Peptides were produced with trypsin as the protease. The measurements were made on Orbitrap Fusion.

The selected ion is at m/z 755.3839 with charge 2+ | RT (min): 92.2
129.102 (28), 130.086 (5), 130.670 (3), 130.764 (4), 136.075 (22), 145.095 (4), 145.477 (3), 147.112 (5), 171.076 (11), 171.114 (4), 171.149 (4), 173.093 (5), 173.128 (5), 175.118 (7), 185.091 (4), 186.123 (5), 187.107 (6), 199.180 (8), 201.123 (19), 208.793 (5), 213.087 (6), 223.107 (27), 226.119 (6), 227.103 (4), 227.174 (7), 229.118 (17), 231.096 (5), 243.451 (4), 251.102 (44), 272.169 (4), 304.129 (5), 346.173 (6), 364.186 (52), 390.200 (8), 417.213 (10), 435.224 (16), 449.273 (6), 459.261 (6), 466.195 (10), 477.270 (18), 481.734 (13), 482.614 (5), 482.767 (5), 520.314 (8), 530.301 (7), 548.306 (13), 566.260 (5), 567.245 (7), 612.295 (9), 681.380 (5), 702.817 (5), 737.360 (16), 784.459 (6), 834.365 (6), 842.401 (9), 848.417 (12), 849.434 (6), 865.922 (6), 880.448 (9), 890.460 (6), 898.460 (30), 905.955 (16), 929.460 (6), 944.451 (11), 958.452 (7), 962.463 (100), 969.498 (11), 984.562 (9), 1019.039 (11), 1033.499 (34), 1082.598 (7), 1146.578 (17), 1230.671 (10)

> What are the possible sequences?
  SYILAPQGLTDGM(+15.99)K [99%]

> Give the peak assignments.
962.463 (y9), 364.186 (b3), 251.102 (b2), 1033.499 (y10), 898.460 (y9-CH4SO), 129.102 (y1-H2O), 223.107 (a2), 136.075 (imm(Y)), 477.270 (b4), 1146.578 (y11), 481.734 (y9^2+), 548.306 (b5), 944.451 (y9-H2O), 969.498 (y10-CH4SO), 466.195 (y4), 612.295 (internal PQGLTD), 199.180 (internal IL-CO), 520.314 (a5), 530.301 (b5-H2O), 567.245 (y5), 227.174 (internal IL), 449.273 (a4), 226.119 (internal PQ), 346.173 (b3-H2O), 459.261 (b4-H2O), 147.112 (y1), 130.086 (y1-NH3), 171.114 (internal GL)

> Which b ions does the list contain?
b2, b3, b4 and b5.

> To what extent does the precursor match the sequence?
m/z calculated: 755.3845. Resulting error: -0.8 ppm.